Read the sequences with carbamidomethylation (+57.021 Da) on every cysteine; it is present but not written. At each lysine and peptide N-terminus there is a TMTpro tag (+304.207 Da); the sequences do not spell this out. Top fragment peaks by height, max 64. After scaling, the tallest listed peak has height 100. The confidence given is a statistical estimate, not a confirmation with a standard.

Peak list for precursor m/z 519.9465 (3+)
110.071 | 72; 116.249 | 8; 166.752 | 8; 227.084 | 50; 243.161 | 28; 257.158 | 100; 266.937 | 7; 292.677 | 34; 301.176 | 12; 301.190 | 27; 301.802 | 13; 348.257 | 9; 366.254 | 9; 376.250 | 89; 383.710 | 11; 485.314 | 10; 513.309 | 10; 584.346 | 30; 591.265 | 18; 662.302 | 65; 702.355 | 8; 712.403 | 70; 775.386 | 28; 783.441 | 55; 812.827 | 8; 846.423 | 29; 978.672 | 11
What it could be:
- AHAQALAQCQR (99%)
Modifications: only the fixed ones | Formula: C58[13C]7H109N21[15N]2O19S | Mass error: +0.7 ppm | Explained intensity: 77% | Neutral mass: 1556.818 Da | Order not shown by the fragments: Q8-R11
Annotation: 110.071 imm H, 257.158 b2^2+, 292.677 b3^2+, 348.257 a1, 376.250 b1, 383.710 b5-17^2+, 485.314 a2, 513.309 b2, 584.346 b3, 591.265 y4, 662.302 y5, 712.403 b4, 775.386 y6, 783.441 b5, 846.423 y7

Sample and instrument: The protease used was trypsin. The instrument in this experiment was Orbitrap Exploris 480. Fragment m/z values are singly charged equivalents where a charge could be assigned, and as recorded otherwise.